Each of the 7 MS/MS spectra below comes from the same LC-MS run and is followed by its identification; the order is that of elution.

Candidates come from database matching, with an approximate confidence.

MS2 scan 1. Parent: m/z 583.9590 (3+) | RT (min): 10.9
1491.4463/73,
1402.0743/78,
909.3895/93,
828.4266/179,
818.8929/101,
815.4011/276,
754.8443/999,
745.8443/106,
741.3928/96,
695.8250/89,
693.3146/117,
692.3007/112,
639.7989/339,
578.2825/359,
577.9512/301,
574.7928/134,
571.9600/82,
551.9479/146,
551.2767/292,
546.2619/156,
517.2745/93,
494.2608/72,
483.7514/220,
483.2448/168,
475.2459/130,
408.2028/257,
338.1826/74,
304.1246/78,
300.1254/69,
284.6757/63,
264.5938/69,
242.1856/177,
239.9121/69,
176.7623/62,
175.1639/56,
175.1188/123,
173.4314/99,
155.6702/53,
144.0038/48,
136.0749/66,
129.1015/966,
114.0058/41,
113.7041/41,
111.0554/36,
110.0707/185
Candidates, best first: {"LKTEGPSKTDDSTSGAR": "high"}
Formula: C70H120N22O30
Share of listed intensity explained: 39%
Cleavages seen: 7 of 16
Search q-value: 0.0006
Observed mass: 1748.855 Da
Order taken from the database: T3-E4, G5-K8, T9-D10, S12-A16
Fragment assignments: 754.84 = y15^2+, 578.28 = y6, 639.80 = y13^2+, 577.95 = precursor-H2O^3+, 242.19 = b2, 546.26 = y16^3+, 175.12 = y1, 693.31 = y7, 745.84 = y15-H2O^2+, 818.89 = y16^2+, 909.39 = y9

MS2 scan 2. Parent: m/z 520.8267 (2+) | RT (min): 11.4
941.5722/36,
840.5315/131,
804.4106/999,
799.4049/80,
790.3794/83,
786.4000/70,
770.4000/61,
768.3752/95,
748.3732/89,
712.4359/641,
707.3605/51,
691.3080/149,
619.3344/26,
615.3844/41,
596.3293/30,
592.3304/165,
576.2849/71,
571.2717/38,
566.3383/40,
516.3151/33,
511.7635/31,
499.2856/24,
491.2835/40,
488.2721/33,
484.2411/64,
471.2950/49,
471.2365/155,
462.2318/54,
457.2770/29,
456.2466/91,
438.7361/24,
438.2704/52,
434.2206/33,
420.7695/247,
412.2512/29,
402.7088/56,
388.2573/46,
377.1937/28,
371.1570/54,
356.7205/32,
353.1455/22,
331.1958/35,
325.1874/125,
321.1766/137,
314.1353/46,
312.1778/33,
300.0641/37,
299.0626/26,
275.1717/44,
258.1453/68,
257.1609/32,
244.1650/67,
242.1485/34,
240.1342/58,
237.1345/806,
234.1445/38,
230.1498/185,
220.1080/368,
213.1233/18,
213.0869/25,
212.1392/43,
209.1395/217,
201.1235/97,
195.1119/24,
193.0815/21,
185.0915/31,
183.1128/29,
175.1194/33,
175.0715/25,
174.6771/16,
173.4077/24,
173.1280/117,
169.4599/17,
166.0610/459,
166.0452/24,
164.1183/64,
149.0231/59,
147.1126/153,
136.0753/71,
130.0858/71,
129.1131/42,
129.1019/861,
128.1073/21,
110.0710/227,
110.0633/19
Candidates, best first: {"VTKPVQIQK": "very high"}
Formula: C47H85N13O13
Share of listed intensity explained: 33%
Cleavages seen: 8 of 8
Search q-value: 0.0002
Protein match: RNA-binding protein 28 (RBM28, Q9NW13)
Position in protein: 261-269
Observed mass: 1039.639 Da
Order taken from the database: none
Fragment assignments: 129.10 = y1-H2O, 712.44 = y6, 420.77 = y7^2+, 147.11 = y1, 840.53 = y7, 325.19 = internal PVQ, 173.13 = a2, 201.12 = b2, 130.09 = y1-NH3, 258.15 = y2-NH3, 438.27 = internal PVQI, 471.30 = y8^2+, 388.26 = y3, 275.17 = y2, 615.38 = y5, 941.57 = y8, 516.32 = y4, 257.16 = y2-H2O, 356.72 = y6^2+, 412.25 = y7-NH3^2+, 183.11 = b2-H2O, 499.29 = y4-NH3

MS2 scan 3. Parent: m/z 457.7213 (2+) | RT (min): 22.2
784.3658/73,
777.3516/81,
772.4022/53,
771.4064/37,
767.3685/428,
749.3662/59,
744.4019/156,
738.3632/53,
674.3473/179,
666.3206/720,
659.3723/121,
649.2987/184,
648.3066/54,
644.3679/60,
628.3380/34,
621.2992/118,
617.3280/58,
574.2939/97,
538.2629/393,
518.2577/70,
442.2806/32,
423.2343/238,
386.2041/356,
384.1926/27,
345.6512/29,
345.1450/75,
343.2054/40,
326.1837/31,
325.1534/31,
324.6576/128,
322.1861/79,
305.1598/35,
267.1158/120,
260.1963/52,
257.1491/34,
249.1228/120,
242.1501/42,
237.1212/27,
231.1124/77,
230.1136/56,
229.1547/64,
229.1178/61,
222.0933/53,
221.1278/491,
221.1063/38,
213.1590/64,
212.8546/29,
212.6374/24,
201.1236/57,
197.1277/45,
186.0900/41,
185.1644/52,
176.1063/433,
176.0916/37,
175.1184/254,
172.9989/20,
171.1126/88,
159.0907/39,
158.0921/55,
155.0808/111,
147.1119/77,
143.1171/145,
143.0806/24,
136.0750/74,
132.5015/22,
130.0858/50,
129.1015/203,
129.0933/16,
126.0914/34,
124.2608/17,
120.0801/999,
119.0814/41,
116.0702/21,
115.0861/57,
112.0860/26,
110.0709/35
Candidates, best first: {"FTQDTFR": "very high"}
Formula: C41H59N11O13
Share of listed intensity explained: 52%
Cleavages seen: 6 of 6
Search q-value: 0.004
Protein match: Cadherin-3 (CDH3, P22223)
Position in protein: 215-221
Observed mass: 913.428 Da
Order taken from the database: none
Fragment assignments: 120.08 = imm F, 666.32 = y5, 221.13 = a2, 767.37 = y6, 538.26 = y4, 175.12 = y1, 423.23 = y3, 649.30 = y5-NH3, 324.66 = y5-H2O^2+, 249.12 = b2, 322.19 = y2, 231.11 = b2-H2O, 749.37 = y6-H2O, 230.11 = internal TQ, 158.09 = y1-NH3, 648.31 = y5-H2O, 305.16 = y2-NH3, 325.15 = y5-NH3^2+, 384.19 = y6^2+, 112.09 = imm R-NH3

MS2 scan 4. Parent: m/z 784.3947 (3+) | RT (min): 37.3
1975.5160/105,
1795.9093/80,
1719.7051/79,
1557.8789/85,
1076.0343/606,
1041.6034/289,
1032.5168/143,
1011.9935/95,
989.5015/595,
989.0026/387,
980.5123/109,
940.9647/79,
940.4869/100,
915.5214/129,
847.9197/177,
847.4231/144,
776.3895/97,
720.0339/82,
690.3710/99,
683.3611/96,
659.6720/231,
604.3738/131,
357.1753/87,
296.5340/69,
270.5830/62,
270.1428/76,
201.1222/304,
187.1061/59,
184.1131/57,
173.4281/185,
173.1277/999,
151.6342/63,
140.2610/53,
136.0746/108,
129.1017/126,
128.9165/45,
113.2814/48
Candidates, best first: {"SISSPSVSSETMDKPVDLSTRK": "high"}
Formula: C97H167N27O38S
Share of listed intensity explained: 65%
Cleavages seen: 7 of 21
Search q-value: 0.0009
Protein match: E3 SUMO-protein ligase RanBP2 (RANBP2, P49792)
Position in protein: 2802-2823
Observed mass: 2350.162 Da
Order taken from the database: S1-I2, S6-V7, S8-K14, P15-D17, L18-K22
Fragment assignments: 173.13 = a2, 1076.03 = y20^2+, 989.50 = y18^2+ M+1, 989.00 = y18^2+, 201.12 = b2, 847.92 = y15^2+ M+1, 847.42 = y15^2+, 1032.52 = y19^2+, 604.37 = y5, 915.52 = y8, 129.10 = y1-H2O, 940.49 = y17^2+, 357.18 = b4-H2O, 270.14 = b3-H2O, 187.11 = internal SV

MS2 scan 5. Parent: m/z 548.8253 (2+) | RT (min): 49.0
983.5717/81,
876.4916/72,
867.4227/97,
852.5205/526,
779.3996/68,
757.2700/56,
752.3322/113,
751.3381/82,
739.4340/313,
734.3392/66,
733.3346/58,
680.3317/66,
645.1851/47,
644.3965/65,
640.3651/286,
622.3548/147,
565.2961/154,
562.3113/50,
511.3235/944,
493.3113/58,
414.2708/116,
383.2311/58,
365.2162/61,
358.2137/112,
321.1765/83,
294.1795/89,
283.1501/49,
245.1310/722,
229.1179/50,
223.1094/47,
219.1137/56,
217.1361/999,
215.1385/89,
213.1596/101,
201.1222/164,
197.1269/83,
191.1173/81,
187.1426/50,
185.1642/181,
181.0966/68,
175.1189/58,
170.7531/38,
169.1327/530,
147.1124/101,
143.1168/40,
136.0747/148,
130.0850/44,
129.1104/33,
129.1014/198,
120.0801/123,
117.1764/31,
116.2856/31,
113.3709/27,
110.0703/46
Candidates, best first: {"IMLVEPPVAK": "very high"}
Formula: C51H89N11O13S
Share of listed intensity explained: 72%
Cleavages seen: 6 of 9
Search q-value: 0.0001
Protein match: Protein SON (SON, P18583)
Position in protein: 289-298
Observed mass: 1095.636 Da
Order taken from the database: I1-M2, P7-A9
Fragment assignments: 217.14 = a2, 511.32 = y5, 245.13 = b2, 169.13 = internal PV-CO, 852.52 = y8, 739.43 = y7, 640.37 = y6, 129.10 = y1-H2O, 185.16 = internal LV-CO, 201.12 = y2-NH3, 622.35 = y6-H2O, 414.27 = y4, 358.21 = b3, 213.16 = internal LV, 147.11 = y1, 294.18 = internal PPV, 197.13 = internal PV, 365.22 = internal PPVA, 229.12 = internal VE, 130.09 = y1-NH3

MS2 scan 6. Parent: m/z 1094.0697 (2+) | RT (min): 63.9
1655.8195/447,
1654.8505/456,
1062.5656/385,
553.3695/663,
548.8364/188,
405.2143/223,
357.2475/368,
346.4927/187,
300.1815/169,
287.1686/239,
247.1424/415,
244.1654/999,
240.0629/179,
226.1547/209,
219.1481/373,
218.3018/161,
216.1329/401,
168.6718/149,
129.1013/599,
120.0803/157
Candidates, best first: {"FVASKPLEEEEM[+15.9949]EVPVLPK": "high"}
Formula: C99H159N21O32S
Share of listed intensity explained: 73%
Cleavages seen: 6 of 18
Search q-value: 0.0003
Protein match: Nuclear pore complex protein Nup153 (NUP153, P49790)
Position in protein: 456-474
Observed mass: 2186.125 Da
Order taken from the database: F1-V2, A3-S4, P6-V14, P15-V16, P18-K19
Fragment assignments: 244.17 = y2, 553.37 = y5, 129.10 = y1-H2O, 1654.85 = y14, 247.14 = b2, 216.13 = internal SK, 219.15 = a2, 357.25 = y3, 287.17 = internal ASK, 405.21 = b4, 226.15 = y2-H2O, 120.08 = imm F

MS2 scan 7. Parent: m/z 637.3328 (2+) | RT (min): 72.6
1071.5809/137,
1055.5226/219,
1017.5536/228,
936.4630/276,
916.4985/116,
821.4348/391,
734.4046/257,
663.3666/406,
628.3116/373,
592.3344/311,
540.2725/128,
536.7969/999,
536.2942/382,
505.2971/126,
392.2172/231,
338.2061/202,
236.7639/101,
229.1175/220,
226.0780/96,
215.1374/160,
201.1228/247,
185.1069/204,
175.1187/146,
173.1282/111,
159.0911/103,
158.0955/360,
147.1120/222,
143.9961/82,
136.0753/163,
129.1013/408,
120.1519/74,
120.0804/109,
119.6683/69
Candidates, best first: {"[-17.0265]-QILDSAASLTGSK": "very high"}
Formula: C54H92N14O21
Share of listed intensity explained: 39%
Cleavages seen: 8 of 12
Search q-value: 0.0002
Protein match: Proliferation marker protein Ki-67 (MKI67, P46013)
Position in protein: 1682-1694
Observed mass: 1272.651 Da
Order taken from the database: Q1-L3, T10-S12
Fragment assignments: 129.10 = y1-H2O, 663.37 = y7, 821.43 = y9, 592.33 = y6, 936.46 = y10, 734.40 = y8, 392.22 = y4, 147.11 = y1, 338.21 = b3, 540.27 = b5, 505.30 = y5

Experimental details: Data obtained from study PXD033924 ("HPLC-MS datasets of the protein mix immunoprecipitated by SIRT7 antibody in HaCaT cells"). Sample origin: Homo sapiens. Conditions of this sample: strain: HaCaT; material: keratinocyte cell lysate; medium: DMEM with 10% fetal bovine serum. The protease here was trypsin. Fragmentation by HCD; spectra measured on Orbitrap Fusion.